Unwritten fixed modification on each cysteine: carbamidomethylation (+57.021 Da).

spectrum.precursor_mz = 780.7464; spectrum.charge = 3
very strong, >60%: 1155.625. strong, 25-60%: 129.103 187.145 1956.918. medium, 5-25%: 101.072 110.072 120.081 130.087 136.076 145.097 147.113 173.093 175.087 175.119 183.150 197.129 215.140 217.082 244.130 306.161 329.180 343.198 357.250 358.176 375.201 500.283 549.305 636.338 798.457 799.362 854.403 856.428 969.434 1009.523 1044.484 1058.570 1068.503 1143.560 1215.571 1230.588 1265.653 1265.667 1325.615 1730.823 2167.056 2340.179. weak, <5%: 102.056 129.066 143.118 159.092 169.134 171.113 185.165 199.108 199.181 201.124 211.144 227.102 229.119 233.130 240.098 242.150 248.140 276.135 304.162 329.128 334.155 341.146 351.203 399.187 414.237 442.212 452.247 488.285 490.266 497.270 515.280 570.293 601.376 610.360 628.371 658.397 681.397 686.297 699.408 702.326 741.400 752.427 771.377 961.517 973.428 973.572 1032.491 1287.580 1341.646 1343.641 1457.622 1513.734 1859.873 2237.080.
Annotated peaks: 1155.63: y(10) | 129.10: y(1)-H2O | 101.07: immonium Q | 1058.57: y(9) | 798.46: y(7) | 357.25: y(3) | 244.13: b(3) | 136.08: immonium Y | 173.09: b(2) | 343.20: int ALTG | 147.11: y(1) | 1265.65: b(14)-NH3 | 145.10: a(2) | 358.18: int PPY | 130.09: y(1)-NH3 | 102.06: immonium E | 442.21: int PCAL | 681.40: b(8)-H2O | 351.20: y(6)++ | 497.27: b(6)-H2O | 686.30: int PPYPCA | 610.36: b(7)-H2O | 699.41: b(8) | 702.33: int PYPCAL | 242.15: int GLA | 329.13: int PCA | 752.43: b(9)-H2O | 628.37: b(7) | 515.28: b(6) | 961.52: y(8)
Sequences that fit:
* TAALTGLAAGTEQPPYPCALPLK, 99%
PTMs: only the fixed ones
Theoretical neutral mass: 2339.2195 Da
Precursor error: -0.9 ppm
Intensity explained: 39%
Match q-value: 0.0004
Protein's organism: Trypanosoma brucei

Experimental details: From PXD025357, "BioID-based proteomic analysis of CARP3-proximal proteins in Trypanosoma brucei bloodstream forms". Organism of origin: Trypanosoma brucei. Sample details: material: cells; time: bloodstream form. Digestion of the proteins employed trypsin. Instrument used: Q Exactive. Multiply charged fragments may be listed at their singly charged m/z, since the data were charge-deconvoluted.